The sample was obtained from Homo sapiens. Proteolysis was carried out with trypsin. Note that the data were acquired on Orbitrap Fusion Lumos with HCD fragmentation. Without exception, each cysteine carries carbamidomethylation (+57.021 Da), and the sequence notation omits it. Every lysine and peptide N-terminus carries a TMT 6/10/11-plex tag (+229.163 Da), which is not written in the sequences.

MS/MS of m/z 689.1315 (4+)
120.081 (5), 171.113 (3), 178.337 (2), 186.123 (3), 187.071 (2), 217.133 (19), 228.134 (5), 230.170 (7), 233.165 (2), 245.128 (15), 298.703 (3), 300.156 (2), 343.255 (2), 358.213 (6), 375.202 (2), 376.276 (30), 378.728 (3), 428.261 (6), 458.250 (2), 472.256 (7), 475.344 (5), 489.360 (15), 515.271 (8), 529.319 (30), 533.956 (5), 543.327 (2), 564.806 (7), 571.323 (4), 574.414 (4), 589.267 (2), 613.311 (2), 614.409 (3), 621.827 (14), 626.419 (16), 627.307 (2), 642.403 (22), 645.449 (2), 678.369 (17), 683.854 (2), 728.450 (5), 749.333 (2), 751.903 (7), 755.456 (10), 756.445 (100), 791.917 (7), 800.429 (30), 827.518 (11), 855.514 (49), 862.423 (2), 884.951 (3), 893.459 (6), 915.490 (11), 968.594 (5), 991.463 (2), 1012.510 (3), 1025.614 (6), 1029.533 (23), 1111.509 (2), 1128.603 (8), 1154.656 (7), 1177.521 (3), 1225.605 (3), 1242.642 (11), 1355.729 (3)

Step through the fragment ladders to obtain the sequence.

Precursor m/z = 689.1315, charge = 4+, neutral mass = 2752.497 Da.

y series, read from the C-terminus, starting from water plus a proton (19.018):
y1 376.276: +357.258 = K(+229.16)
y2 489.360: +113.084 = L/I
y3 626.419: +137.059 = H
y4 755.456: +129.037 = E
y5 915.490: +160.034 = C(+57.02)
y6 1029.533: +114.043 = N
y7 1128.603: +99.070 = V
y8 1242.642: +114.039 = N
y9 1355.729: +113.087 = L/I
MH+ minus the last y ion: 1397.78 = a gap that this step does not resolve

b series | from N-terminus | start H+ (1.007):
b1 343.255: +342.248 = L/I with the terminal +229.16
b(n) 529.319: +186.064 = a gap, perhaps W, or A + D, or E + G
b(n) 642.403: +113.084 = L/I
b(n) 756.445: +114.042 = N
b(n) 855.514: +99.069 = V
b(n) 968.594: +113.080 = L/I
b(n) 1025.614: +57.020 = G
b(n) 1154.656: +129.042 = E

The complement of y 1355.729 lies 244.13 from b 1154.656: a gap, perhaps F + P, or L/I + M

Reading, N- to C-terminus: L[186.064 Da]LNVLGE[244.13 Da]LNVNCEHLK (unresolved stretches are given as masses). Read L as L or I.

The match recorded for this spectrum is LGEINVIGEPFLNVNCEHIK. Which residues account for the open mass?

186.064 Da is GE, whose residues add up to 186.064.
244.13 Da is PF, whose residues add up to 244.121.
Calculated mass 2752.499 Da; observed 2752.497 Da.

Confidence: secure, 99%
Fragment matches:
m/z 120.081: imm F
m/z 171.113: internal IG
m/z 187.071: internal GE
m/z 217.133: internal PF-CO
m/z 228.134: internal IN
m/z 230.170: tag ion
m/z 245.128: internal PF
m/z 300.156: internal GEI
m/z 343.255: b1+
m/z 358.213: internal PFL
m/z 375.202: internal FLN
m/z 376.276: y1+
m/z 458.250: y5++
m/z 472.256: internal PFLN
m/z 489.360: y2+
m/z 515.271: y6++
m/z 529.319: b3+
m/z 533.956: y11+++
m/z 564.806: y7++
m/z 571.323: internal PFLNV
m/z 613.311: y8-NH3++
m/z 614.409: a4+
m/z 621.827: y8++
m/z 626.419: y3+
m/z 642.403: b4+
m/z 678.369: y9++
m/z 728.450: a5+
m/z 751.903: y10++
m/z 755.456: y4+
m/z 756.445: b5+
m/z 791.917: y11-NH3++
m/z 800.429: y11++
m/z 827.518: a6+
m/z 855.514: b6+
m/z 884.951: y13-NH3++
m/z 893.459: y13++
m/z 915.490: y5+
m/z 968.594: b7+
m/z 1012.510: y6-NH3+
m/z 1025.614: b8+
m/z 1029.533: y6+
m/z 1128.603: y7+
m/z 1154.656: b9+
m/z 1242.642: y8+
m/z 1355.729: y9+
Another precursor seems to contribute: EMSGDLEEGMLAVVK (3+), giving y2+ 475.344, y3+ 574.414, y4+ 645.449, b5+ 749.333, b6+ 862.423, b7+ 991.463, b9+ 1177.521